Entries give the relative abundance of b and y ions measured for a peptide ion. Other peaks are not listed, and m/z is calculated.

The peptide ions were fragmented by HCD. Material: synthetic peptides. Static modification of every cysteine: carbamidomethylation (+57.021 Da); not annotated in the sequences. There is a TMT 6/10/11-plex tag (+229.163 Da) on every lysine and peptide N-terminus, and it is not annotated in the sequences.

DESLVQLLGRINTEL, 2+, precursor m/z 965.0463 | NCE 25
345.197 32 b1
474.240 17 b2
476.235 5 y4
561.272 8 b3
670.890 14 b10++
674.356 17 b4
727.432 18 b11++
745.420 5 y6
773.424 27 b5
784.454 23 b12++
802.442 24 y7
834.978 27 b13++
899.499 100 b14++
901.483 20 b6
915.526 17 y8
1014.567 17 b7
1028.610 12 y9
1127.651 19 b8
1156.668 17 y10
1255.737 11 y11
1455.853 12 y13
1584.896 9 y14

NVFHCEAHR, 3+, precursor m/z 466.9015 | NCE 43
175.119 44 y1
312.178 8 y2
344.213 100 b1
364.208 3 b4++
383.215 20 y3
405.177 3 y6++
443.282 98 b2
444.223 2 b5++
512.258 14 y4
590.350 44 b3
672.288 26 y5
727.409 3 b4
809.347 7 y6
887.440 1 b5
956.416 1 y7

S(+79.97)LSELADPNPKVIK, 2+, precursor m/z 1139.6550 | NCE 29
376.276 21 y1
397.169 8 b1
489.360 10 y2
510.253 2 b2
588.428 5 y3
627.421 43 y7++
684.934 3 y8++
720.453 2 y9++
726.327 5 b4
776.995 2 y10++
839.411 7 b5
885.032 2 y12++
895.479 3 b12++
910.448 9 b6
941.574 4 y13++
952.021 5 b13++
1025.475 68 b7
1236.571 3 b9
1253.835 100 y7
1368.861 8 y8
1439.899 6 y9
1552.983 4 y10
1682.025 2 y11
1769.057 3 y12

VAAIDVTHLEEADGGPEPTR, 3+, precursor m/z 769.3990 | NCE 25
175.119 8 y1
329.239 6 b1
373.219 25 y3
400.276 3 b2
471.313 5 b3
518.803 100 b8++
575.345 68 b9++
584.397 5 b4
599.315 11 y5
635.799 1 y12++
639.866 67 b10++
656.336 10 y6
699.424 46 b5
704.388 49 b11++
713.358 60 y7
739.906 34 b12++
754.852 12 y14++
797.420 74 b13++
804.387 33 y15++
825.930 12 b14++
828.385 26 y8
854.441 18 b15++
861.900 1 y16++
953.961 3 y18++
967.489 27 b17++
989.479 5 y19++
1028.464 31 y10
1036.599 3 b8
1066.539 3 b19++
1157.507 62 y11
1270.591 35 y12
1407.650 6 y13
1508.698 2 y14

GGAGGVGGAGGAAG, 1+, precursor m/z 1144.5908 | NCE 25
287.192 5 b1
344.213 7 b2
415.250 23 b3
460.215 2 y7
472.272 13 b4
517.237 7 y8
529.293 19 b5
616.305 3 y9
628.362 100 b6
673.326 4 y10
685.383 36 b7
730.348 12 y11
742.405 30 b8
801.385 3 y12
813.442 70 b9
858.406 13 y13
870.463 36 b10
927.485 32 b11
998.522 91 b12
1069.559 93 b13

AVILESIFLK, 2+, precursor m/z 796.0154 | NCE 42
301.207 92 b1
376.276 50 y1
400.276 100 b2
489.360 23 y2
513.360 54 b3
626.444 22 b4
636.428 24 y3
749.512 5 y4
755.486 21 b5
836.544 9 y5
842.518 18 b6
955.603 4 b7
965.587 5 y6
1078.671 5 y7
1102.671 4 b8
1191.755 3 y8
1290.823 1 y9

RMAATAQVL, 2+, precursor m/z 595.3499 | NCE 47
132.102 48 y1
231.170 29 y2
330.197 24 b4++
380.720 100 b5++
386.271 46 b1
416.239 41 b6++
480.268 40 b7++
517.312 12 b2
588.349 24 b3
659.386 37 b4
760.434 89 b5
831.471 79 b6
959.529 33 b7

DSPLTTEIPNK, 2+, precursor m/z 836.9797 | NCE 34
345.197 38 b1
376.276 20 y1
432.229 32 b2
490.319 4 y2
529.282 2 b3
587.371 100 y3
642.366 11 b4
700.456 13 y4
743.414 9 b5
829.498 5 y5
844.461 6 b6
930.546 6 y6
973.504 24 b7
1031.593 5 y7
1086.588 17 b8
1241.730 4 y9
1328.762 2 y10

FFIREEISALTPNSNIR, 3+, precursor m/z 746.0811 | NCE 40
175.119 79 y1
288.203 13 y2
350.690 12 y6++
377.239 22 b1
397.250 14 b4++
401.214 3 y7++
402.246 6 y3
461.771 5 b5++
489.278 14 y4
524.307 40 b2
526.292 38 b6++
582.834 10 b7++
603.321 17 y5
626.350 31 b8++
637.391 30 b3
661.869 58 b9++
700.374 100 y6
718.411 40 b10++
722.376 2 y13++
768.935 36 b11++
793.492 2 b4
800.426 4 y14++
801.421 36 y7
817.461 2 b12++
856.968 3 y15++
874.483 9 b13++
914.505 28 y8
917.999 2 b14++
930.502 9 y16++
975.020 5 b15++
985.543 23 y9
1031.562 14 b16++
1051.577 8 b6
1072.575 45 y10
1164.661 4 b7
1185.659 21 y11
1251.693 9 b8
1314.701 10 y12
1322.731 12 b9
1435.815 5 b10
1443.744 9 y13
1536.862 5 b11

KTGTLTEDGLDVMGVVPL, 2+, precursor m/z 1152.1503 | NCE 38
229.155 19 y2
328.223 1 y3
587.428 5 b1
681.387 18 b9++
737.930 9 b10++
795.443 100 b11++
844.977 17 b12++
846.545 2 b4
910.497 5 b13++
939.008 7 b14++
959.629 3 b5
1060.677 2 b6
1189.719 2 b7
1304.746 3 b8
1589.879 3 b11

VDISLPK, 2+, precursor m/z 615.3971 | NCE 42
329.239 16 b1
376.276 15 y1
444.266 72 b2
473.328 100 y2
557.350 17 b3
586.413 8 y3
644.382 40 b4
673.445 12 y4
757.466 17 b5
786.529 8 y5
901.556 4 y6

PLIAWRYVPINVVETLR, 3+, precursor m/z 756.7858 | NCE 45
175.119 100 y1
288.203 12 y2
389.251 26 y3
440.307 42 b2
483.808 23 b6++
518.293 9 y4
553.391 46 b3
565.340 12 b7++
614.874 23 b8++
617.362 11 y5
624.428 51 b4
663.400 16 b9++
716.430 10 y6
719.942 16 b10++
776.964 42 b11++
810.508 12 b5
826.498 8 b12++
830.473 11 y7
943.557 7 y8
971.567 6 y16++
1040.610 55 y9
1139.678 10 y10
1302.742 17 y11